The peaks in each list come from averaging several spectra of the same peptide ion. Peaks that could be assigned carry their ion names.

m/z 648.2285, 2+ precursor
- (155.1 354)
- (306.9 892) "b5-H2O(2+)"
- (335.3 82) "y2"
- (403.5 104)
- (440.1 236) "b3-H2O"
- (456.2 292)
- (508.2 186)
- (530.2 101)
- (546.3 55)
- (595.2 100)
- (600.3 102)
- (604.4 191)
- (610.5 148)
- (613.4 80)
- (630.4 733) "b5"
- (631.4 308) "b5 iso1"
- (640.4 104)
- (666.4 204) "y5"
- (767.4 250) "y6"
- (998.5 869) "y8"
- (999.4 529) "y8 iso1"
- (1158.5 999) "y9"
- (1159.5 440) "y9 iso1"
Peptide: HC[Carbamidomethyl]C[Carbamidomethyl]ATNGC[Carbamidomethyl]C[Carbamidomethyl]R, almost certain, 99%
Modifications: carbamidomethylation on C2, carbamidomethylation on C3, carbamidomethylation on C8 and carbamidomethylation on C9; Elemental formula: C45H74N20O17S4; Theoretical neutral mass: 1294.4424 Da; Matched intensity: 75%; Stretches of unproven order: C3-A4, N6-C8, C9-R10

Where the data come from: The sample was obtained from Zea mays. Ion dissociation was performed by HCD. Low-resolution MS/MS; allow 0.5 m/z on fragment masses.